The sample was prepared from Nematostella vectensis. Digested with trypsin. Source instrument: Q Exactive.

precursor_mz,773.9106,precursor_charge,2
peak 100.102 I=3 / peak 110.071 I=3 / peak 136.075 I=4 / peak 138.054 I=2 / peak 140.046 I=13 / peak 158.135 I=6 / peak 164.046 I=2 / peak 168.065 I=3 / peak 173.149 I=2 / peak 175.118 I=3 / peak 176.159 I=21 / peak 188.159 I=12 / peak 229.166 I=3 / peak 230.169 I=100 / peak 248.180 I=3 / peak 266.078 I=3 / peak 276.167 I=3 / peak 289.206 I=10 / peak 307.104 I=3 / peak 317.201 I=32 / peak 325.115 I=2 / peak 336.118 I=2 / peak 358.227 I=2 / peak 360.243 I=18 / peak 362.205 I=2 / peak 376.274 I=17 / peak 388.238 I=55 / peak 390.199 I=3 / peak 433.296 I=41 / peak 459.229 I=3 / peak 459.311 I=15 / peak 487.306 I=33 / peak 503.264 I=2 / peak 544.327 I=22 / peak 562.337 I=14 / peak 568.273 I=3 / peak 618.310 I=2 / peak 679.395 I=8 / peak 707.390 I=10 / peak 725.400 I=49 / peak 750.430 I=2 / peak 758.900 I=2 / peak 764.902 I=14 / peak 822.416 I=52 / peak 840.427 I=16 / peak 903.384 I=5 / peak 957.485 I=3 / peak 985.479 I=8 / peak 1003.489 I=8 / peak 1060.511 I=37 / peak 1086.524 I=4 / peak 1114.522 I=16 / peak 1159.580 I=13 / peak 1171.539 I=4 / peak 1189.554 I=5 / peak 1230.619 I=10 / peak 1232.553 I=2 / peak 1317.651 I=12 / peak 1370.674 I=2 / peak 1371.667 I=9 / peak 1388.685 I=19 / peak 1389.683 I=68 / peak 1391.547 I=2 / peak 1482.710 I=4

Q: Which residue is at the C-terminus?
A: K (lysine).

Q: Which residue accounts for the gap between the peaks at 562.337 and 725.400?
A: The spacing of 163.063 matches tyrosine (Y), whose residue mass is 163.063.

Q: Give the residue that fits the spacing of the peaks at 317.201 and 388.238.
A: The separation is 71.037, consistent with alanine (A) at residue mass 71.037.

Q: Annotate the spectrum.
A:
376.274	y1
433.296	y2
562.337	y3
725.400	y4
840.427	y5
1003.489	y6
1060.511	y7
1159.580	y8
1230.619	y9
317.201	b1
388.238	b2
487.306	b3
544.327	b4
707.390	b5
822.416	b6
985.479	b7
1114.522	b8
1171.539	b9
289.206	a1
360.243	a2
459.311	a3
679.395	a5
957.485	a7
1086.524	a8
764.902	precursor-H2O++
336.118	internal GYD
136.075	imm(Y)
230.169	tag ion

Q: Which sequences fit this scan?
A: (+229.16)-SAVGYDYEGK(+229.16)
Confidence: 99%

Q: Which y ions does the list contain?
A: y1, y2, y3, y4, y5, y6, y7, y8 and y9.

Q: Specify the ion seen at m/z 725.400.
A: That's y4 at m/z 725.400, in other words the last 4 residues (YEGK), charge 1+.